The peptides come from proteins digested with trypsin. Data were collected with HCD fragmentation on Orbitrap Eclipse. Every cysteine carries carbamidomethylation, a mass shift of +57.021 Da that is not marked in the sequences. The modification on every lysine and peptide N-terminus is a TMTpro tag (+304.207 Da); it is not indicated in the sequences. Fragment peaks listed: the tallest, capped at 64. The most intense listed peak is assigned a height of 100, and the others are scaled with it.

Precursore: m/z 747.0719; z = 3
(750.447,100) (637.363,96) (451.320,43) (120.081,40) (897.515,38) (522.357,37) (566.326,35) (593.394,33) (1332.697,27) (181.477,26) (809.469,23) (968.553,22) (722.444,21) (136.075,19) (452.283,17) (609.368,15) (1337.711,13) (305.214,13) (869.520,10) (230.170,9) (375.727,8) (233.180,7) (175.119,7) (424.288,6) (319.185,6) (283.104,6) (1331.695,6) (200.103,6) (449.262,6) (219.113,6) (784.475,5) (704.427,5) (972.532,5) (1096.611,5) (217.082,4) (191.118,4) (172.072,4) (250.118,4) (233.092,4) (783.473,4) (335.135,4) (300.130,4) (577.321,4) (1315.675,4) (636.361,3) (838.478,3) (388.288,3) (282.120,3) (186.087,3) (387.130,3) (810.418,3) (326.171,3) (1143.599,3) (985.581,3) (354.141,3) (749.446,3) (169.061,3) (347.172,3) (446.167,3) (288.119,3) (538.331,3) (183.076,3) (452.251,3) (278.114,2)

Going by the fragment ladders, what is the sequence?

The precursor m/z of 747.0719 at charge 3+ translates to a neutral mass of 2238.194 Da.

y series, read from the C-terminus, beginning at water plus a proton (19.018):
y1 451.320: +432.302 = K(+304.21)
y2 522.357: +71.037 = A
y3 593.394: +71.037 = A
y4 722.444: +129.050 = E
y5 809.469: +87.025 = S
y6 972.532: +163.063 = Y
y8 1143.599: +171.067 = perhaps G + N (order unknown)
Delta mass, final y ion to intact peptide (MH+): 1095.60 = an unresolved gap

Series: b; read from: N-terminus; start: a proton (1.007):
b1 452.283: +451.276 = F with the terminal +304.21
b2 566.326: +114.043 = N
b3 637.363: +71.037 = A
b4 750.447: +113.084 = L/I
b5 897.515: +147.068 = F
b6 968.553: +71.038 = A
b7 1096.611: +128.058 = Q

What the steps support is FNALFAQ[gap 171.067]YSEAAK; they leave the rest open. Any L could be I.

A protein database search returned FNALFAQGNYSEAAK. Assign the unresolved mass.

The gap of 171.067 is GN, calculated 171.064.
The peptide's calculated mass is 2238.193 Da.

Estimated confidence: 99%
Annotated peaks:
* 451.320 = y1
* 522.357 = y2
* 593.394 = y3
* 722.444 = y4
* 809.469 = y5
* 972.532 = y6
* 1143.599 = y8
* 452.283 = b1
* 566.326 = b2
* 637.363 = b3
* 750.447 = b4
* 897.515 = b5
* 968.553 = b6
* 1096.611 = b7
* 704.427 = y4-H2O
* 424.288 = a1
* 538.331 = a2
* 609.368 = a3
* 869.520 = a5
* 172.072 = internal-GN
* 186.087 = internal-NA
* 191.118 = internal-FA-CO
* 200.103 = internal-AQ
* 217.082 = internal-SE
* 219.113 = internal-FA
* 250.118 = internal-NY-CO
* 278.114 = internal-NY
* 288.119 = internal-SEA
* 300.130 = internal-QGN
* 335.135 = internal-GNY
* 347.172 = internal-FAQ
* 120.081 = F immonium
* 136.075 = Y immonium
* 305.214 = tag ion